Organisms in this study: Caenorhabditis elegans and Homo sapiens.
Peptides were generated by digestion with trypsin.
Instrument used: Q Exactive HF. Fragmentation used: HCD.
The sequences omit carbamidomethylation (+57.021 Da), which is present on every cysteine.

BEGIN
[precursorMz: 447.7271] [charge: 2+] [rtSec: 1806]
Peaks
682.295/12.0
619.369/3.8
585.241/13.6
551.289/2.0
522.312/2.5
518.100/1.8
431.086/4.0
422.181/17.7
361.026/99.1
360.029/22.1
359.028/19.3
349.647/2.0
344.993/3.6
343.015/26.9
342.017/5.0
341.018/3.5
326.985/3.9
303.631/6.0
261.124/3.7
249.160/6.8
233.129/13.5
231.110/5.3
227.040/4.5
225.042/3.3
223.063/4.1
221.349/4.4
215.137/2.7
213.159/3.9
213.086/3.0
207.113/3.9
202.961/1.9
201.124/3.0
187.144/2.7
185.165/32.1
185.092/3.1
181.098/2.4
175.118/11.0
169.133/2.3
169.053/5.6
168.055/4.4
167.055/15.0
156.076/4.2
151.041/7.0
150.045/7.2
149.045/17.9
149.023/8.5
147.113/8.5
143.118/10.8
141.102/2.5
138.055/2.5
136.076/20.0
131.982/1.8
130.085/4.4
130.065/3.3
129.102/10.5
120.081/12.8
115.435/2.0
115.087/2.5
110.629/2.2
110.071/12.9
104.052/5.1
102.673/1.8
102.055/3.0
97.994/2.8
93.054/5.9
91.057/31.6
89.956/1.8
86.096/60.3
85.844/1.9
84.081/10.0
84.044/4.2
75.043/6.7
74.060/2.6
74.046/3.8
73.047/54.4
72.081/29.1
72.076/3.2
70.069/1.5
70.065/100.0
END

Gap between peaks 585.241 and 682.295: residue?
The interval measures 97.054 and matches proline (P), residue mass 97.053.

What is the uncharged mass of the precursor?
That works out to 893.440 Da: (m/z − 1.00728) × 2.

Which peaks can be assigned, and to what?
imm P at 70.07, imm L/I at 86.10, a2 at 185.17, imm V at 72.08, imm Y at 136.08, y3 at 422.18, y4 at 585.24, y5 at 682.30, y1 at 175.12, b2 at 213.16

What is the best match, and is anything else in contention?
LVPYSCR (fairly confident, 90%)